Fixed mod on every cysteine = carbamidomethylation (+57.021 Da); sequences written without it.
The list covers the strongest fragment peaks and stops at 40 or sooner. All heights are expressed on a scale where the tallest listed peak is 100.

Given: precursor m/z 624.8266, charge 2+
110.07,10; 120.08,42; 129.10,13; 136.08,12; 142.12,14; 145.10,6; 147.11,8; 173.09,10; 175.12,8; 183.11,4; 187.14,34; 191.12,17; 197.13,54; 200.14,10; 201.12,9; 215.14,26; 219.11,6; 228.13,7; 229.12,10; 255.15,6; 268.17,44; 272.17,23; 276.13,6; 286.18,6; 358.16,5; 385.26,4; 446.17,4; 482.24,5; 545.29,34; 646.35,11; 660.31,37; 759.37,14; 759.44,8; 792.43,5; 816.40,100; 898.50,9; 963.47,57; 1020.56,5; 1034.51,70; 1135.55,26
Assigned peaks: imm. F (120.08) | internal TA-CO (145.10) | internal TA (173.09) | y1 (175.12) | a2 (187.14) | internal AF-CO (191.12) | b2-H2O (197.13) | b2 (215.14) | internal AF (219.11) | y2-NH3 (255.15) | b3-H2O (268.17) | y2 (272.17) | internal AFG (276.13) | b3 (286.18) | y3 (385.26) | y8 2+ (482.24) | y4 (545.29) | y5 (660.31) | y6 (759.37) | y7 (816.40) | y8 (963.47) | y9 (1034.51) | y10 (1135.55)
Peptide call: ITAFGVDCIPR
Chance of being right: 99%
Modifications: only the fixed ones
Molecular formula: C55H89N15O16S
Theoretical neutral mass: 1247.6332 Da
Precursor mass error: +4.3 ppm
Explained intensity: 82%
From protein: NAD(P) transhydrogenase, mitochondrial (LOC116305171, A0A6P8IV90)
Location: 188-198
Neutral mass: 1247.639 Da

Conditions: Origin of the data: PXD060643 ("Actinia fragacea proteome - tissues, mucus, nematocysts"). The specimen is from Actinia fragacea. Experimental condition: extract: SDT buffer protein extract, trypsin digest. The proteins had been digested by trypsin. Fragmentation was carried out by HCD, with Q Exactive HF as the instrument.